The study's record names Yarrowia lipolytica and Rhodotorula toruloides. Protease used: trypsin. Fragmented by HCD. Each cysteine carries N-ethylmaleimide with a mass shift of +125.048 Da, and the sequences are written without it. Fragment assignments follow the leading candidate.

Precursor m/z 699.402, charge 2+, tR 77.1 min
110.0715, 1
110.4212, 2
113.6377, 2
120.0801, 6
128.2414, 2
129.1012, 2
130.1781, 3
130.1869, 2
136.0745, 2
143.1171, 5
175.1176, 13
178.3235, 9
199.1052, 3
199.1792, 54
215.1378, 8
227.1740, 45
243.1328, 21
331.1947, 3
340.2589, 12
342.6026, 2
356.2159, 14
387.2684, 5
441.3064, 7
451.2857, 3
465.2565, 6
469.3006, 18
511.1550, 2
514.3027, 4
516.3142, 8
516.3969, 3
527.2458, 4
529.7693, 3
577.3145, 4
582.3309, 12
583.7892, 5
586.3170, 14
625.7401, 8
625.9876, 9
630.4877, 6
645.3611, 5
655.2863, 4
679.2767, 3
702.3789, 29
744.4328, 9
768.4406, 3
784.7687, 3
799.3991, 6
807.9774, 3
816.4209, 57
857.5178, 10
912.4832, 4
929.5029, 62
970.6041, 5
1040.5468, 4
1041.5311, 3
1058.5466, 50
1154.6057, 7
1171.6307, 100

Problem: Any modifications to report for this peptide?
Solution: Negative.

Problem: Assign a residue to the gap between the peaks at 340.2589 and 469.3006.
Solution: Observed difference: 129.0417. Matching residue: glutamate (E). Residue mass: 129.0426.

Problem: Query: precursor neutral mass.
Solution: 1396.789 Da, which is the difference m/z − 1.00728 multiplied by 2.

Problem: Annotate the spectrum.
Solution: 175.1176 is y1 | 387.2684 is y3 | 516.3142 is y4 | 645.3611 is y5 | 702.3789 is y6 | 816.4209 is y7 | 929.5029 is y8 | 465.2565 is y8^2+ | 1058.5466 is y9 | 529.7693 is y9^2+ | 1171.6307 is y10 | 586.3170 is y10^2+ | 227.1740 is b2 | 340.2589 is b3 | 469.3006 is b4 | 799.3991 is y7-17 | 912.4832 is y8-17 | 1040.5468 is y9-18 | 1041.5311 is y9-17 | 1154.6057 is y10-17 | 577.3145 is y10-18^2+ | 451.2857 is b4-18 | 199.1792 is a2 | 441.3064 is a4 | 215.1378 is internal LE-28 | 243.1328 is internal LE | 356.2159 is internal ILE

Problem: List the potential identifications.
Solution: LILELNGEEVLR (99%)